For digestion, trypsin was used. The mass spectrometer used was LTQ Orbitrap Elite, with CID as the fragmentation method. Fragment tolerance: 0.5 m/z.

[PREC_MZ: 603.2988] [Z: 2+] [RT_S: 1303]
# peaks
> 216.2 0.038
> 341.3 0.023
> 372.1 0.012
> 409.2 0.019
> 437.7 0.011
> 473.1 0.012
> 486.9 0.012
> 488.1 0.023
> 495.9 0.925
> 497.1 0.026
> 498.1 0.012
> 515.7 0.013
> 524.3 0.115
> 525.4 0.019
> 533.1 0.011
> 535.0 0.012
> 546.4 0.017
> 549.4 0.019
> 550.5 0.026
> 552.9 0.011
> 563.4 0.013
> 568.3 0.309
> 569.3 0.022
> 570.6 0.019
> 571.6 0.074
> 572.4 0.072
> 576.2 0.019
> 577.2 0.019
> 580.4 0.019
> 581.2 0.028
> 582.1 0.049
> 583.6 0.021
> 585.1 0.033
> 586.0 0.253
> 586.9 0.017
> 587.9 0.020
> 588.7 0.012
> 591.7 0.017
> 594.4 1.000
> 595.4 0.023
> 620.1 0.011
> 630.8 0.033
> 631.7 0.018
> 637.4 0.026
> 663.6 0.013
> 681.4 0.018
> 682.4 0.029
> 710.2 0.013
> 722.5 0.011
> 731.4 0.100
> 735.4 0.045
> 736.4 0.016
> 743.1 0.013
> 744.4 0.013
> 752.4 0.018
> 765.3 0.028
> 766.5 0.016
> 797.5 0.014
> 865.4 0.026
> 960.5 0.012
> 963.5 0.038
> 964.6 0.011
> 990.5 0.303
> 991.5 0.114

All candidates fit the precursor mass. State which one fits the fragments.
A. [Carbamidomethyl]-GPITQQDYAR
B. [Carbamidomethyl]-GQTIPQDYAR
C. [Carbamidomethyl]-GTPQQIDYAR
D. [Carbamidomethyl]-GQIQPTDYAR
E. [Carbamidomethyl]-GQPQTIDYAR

Choice C, [Carbamidomethyl]-GTPQQIDYAR. Matched b and y ions stand at 7 for A, 7 for B, 12 for C, 9 for D and 9 for E.

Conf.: 85%
Interpreted peaks:
524.3,y4
637.4,y5
765.3,y6
990.5,y8
495.9,y8++
216.2,b2
569.3,b5
682.4,b6
594.4,p-H2O++
525.4,y4 M+1
766.5,y6 M+1
991.5,y8 M+1